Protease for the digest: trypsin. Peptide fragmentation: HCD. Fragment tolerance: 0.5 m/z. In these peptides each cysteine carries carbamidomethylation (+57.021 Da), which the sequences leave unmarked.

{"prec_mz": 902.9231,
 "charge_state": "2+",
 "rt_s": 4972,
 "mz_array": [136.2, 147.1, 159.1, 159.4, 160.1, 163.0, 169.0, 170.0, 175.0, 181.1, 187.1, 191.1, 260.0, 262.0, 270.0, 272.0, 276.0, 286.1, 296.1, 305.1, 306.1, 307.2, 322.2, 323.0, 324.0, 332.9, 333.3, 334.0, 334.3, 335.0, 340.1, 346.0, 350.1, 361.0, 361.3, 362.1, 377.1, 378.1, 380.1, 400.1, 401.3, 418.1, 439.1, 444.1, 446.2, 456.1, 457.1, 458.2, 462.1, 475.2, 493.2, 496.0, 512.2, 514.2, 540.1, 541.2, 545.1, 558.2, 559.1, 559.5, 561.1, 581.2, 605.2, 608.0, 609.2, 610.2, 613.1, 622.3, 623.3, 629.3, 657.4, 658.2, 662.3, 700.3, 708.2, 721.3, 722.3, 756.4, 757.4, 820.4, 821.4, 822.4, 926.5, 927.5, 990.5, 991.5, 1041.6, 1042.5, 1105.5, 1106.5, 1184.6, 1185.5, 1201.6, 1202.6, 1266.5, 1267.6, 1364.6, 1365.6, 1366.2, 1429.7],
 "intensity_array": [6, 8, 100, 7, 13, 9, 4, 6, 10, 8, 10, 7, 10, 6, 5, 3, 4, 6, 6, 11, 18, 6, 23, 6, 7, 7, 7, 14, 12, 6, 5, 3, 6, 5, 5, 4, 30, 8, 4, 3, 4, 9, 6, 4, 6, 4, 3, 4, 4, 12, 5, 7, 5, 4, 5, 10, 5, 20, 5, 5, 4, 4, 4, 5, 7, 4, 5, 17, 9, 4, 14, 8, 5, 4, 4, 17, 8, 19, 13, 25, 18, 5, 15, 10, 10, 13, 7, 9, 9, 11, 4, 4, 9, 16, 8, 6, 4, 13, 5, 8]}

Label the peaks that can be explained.
147.1 (y1 +K), 260.0 (y2 +L), 361.3 (y3 +T), 475.2 (y4 +N), 622.3 (y5 +M(ox)), 721.3 (y6 +V), 820.4 (y7 +V), 990.5 (y9 +GI), 1105.5 (y10 +D), 191.1 (b1 +(carb)-F), 377.1 (b2 +W), 540.1 (b3 +Y), 700.3 (b4 +C), 605.2 (y5-NH3), 163.0 (a1), 512.2 (a3), 159.1 (W immonium), 378.1 (b2 isotope), 623.3 (y5 isotope), 722.3 (y6 isotope)

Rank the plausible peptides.
(carb)-FWYCDGIVVM(ox)NTLK
Est. probability: 90%